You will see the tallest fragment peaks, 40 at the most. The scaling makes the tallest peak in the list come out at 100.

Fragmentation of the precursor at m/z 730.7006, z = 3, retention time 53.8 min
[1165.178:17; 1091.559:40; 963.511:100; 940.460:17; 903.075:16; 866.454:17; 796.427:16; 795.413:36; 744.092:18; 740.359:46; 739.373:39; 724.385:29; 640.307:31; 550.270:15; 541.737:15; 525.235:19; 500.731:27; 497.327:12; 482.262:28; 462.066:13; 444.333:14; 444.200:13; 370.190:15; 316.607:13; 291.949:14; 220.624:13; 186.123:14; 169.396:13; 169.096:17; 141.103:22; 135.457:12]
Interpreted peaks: internal AP-28 141.103, internal AP 169.096, b8(2+) 370.190, y10(2+) 482.262, b10(2+) 500.731, b11(2+) 550.270, b7 640.307, y7 724.385, b8 739.373, y8 795.413, y9 866.454, y10 963.511, y12 1091.559
Best hit: SGSHTVAVM(ox)NVGAPAAGMNAAVR(+6), 0.90
Molecular formula: C83[13C]6H150N30O30S2 | Cleavages seen: 8 of 22 | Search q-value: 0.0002 | Protein match: ATP-dependent 6-phosphofructokinase, muscle type (PFKM, P08237) | Position in protein: 398-420 | Precursor neutral mass: 2189.080 Da | Order not fixed by the main ion series: S1-A7, M9-N10, G12-A13, G17-R23

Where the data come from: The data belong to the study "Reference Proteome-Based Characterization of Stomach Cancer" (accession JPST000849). Derived from Homo sapiens. Sample details: strain: SNU-1; material: cells; health: stomach cancer; fraction: fraction 7. Protein cleavage by trypsin. Fragmentation was carried out by HCD, with Q Exactive as the instrument.